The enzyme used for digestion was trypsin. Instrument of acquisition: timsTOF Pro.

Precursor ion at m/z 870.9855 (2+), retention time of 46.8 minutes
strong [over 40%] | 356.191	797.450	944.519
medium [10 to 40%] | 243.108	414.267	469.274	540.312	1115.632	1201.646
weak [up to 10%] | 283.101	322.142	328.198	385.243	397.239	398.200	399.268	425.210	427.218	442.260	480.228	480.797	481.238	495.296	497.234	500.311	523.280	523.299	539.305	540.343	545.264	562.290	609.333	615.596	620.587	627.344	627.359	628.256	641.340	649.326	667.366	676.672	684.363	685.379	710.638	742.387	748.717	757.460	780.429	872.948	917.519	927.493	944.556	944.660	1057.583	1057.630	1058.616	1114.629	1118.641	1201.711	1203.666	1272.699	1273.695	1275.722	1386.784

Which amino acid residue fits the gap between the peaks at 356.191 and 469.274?
The spacing of 113.083 matches leucine or isoleucine (L/I), whose residue mass is 113.084.

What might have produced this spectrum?
  NGAIIASGLFPATNPVAK: secure, 99%

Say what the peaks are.
414.267	y4
1114.629	y11
1201.646	y12
1272.699	y13
243.108	b3
356.191	b4
469.274	b5
540.312	b6
627.344	b7
684.363	b8
797.450	b9
944.519	b10
397.239	y4-17
523.280	b6-17
609.333	b7-18
780.429	b9-17
927.493	b10-17
328.198	a4
385.243	int IIAS
481.238	int PATNP
1115.632	y11 isotope
1273.695	y13 isotope

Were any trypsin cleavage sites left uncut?
Zero missed sites.